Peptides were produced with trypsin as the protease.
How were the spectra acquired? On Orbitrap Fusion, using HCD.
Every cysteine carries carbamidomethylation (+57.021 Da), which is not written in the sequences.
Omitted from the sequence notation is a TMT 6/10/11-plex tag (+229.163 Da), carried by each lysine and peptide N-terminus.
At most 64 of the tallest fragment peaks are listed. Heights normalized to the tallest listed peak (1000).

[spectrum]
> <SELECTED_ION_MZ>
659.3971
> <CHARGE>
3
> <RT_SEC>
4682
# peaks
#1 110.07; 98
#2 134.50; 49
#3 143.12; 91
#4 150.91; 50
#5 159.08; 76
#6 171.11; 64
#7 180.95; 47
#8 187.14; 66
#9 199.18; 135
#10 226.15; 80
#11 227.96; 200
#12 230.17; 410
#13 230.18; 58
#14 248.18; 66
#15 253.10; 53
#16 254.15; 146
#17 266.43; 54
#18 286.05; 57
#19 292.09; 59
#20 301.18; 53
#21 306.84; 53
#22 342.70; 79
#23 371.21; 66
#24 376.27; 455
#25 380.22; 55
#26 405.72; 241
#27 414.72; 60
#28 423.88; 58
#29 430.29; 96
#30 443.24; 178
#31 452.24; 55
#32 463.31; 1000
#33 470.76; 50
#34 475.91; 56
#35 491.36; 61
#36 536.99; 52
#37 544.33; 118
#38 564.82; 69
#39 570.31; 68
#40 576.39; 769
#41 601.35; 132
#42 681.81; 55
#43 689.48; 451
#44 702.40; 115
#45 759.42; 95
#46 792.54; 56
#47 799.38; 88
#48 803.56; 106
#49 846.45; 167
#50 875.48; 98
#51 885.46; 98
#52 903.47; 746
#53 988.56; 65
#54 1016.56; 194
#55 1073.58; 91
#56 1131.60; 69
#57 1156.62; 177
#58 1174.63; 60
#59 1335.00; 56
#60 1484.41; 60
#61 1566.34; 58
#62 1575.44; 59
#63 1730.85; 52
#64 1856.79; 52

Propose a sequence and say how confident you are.
SLGGGTGSGLGTLLISK
Posterior probability: 99%

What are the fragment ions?
y2 (463.31), y3 (576.39), b9 (903.47), y1 (376.27), y4 (689.48), intact tag (230.17), b10 (1016.56), b12-18 (1156.62), b8 (846.45), b5 (601.35), b4 (544.33), b6 (702.40), a9 (875.48), b9-18 (885.46), b2 (430.29), b7 (759.42), int(LG-28) (143.12), b11 (1073.58), int(GT) (159.08), a10 (988.56), int(LG) (171.11), b12 (1174.63)

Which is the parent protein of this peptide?
Tubulin beta chain (betaTub97EF, Q9VAX7), residues 138 to 154.

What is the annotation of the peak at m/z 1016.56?
m/z 1016.56: b10, the first 10 residues (SLGGGTGSGL), charge 1+.

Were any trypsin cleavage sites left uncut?
Missed sites: 0.

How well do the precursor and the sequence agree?
That is an error of -1.2 ppm, since the calculated m/z is 659.3979.